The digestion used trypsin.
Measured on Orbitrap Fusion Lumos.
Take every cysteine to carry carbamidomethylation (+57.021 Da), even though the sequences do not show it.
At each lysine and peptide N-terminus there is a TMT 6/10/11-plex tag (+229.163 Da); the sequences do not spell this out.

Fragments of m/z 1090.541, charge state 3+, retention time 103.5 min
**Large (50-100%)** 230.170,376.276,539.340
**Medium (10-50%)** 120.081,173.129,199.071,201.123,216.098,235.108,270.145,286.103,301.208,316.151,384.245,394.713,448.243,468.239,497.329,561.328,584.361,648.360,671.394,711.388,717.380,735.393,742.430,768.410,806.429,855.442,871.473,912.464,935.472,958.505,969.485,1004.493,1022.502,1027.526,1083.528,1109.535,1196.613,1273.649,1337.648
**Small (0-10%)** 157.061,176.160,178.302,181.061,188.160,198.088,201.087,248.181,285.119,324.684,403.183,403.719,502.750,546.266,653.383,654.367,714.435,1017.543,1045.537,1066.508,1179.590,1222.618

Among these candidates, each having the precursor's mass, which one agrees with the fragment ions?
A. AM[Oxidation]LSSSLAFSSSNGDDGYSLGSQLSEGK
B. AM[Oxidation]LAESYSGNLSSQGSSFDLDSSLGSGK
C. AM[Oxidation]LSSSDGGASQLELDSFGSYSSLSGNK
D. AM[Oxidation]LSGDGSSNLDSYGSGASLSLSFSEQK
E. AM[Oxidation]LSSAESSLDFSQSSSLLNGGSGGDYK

Option E: AM[Oxidation]LSSAESSLDFSQSSSLLNGGSGGDYK. b and y ions with a match: 6 for A, 4 for B, 6 for C, 5 for D and 21 for E.

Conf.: 0.99
Fragment assignments:
120.081: immonium F
173.129: internal LS-28
198.088: internal SQ-18
201.087: internal AE
201.123: internal LS
216.098: internal SQ
230.170: cleaved tag
235.108: internal FS
301.208: b(1)
316.151: internal SLD
376.276: y(1)
384.245: b(2)-64
403.183: internal SSLD
448.243: b(2)
497.329: b(3)-64
539.340: y(2)
561.328: b(3)
584.361: b(4)-64
648.360: b(4)
654.367: y(3)
671.394: b(5)-64
711.388: y(4)
717.380: b(5)-18
735.393: b(5)
742.430: b(6)-64
768.410: y(5)
806.429: b(6)
855.442: y(6)
871.473: b(7)-64
912.464: y(7)
935.472: b(7)
958.505: b(8)-64
969.485: y(8)
1004.493: b(8)-18
1022.502: b(8)
1045.537: b(9)-64
1066.508: y(9)-17
1083.528: y(9)
1109.535: b(9)
1179.590: y(10)-17
1196.613: y(10)
1222.618: b(10)
1273.649: b(11)-64
1337.648: b(11)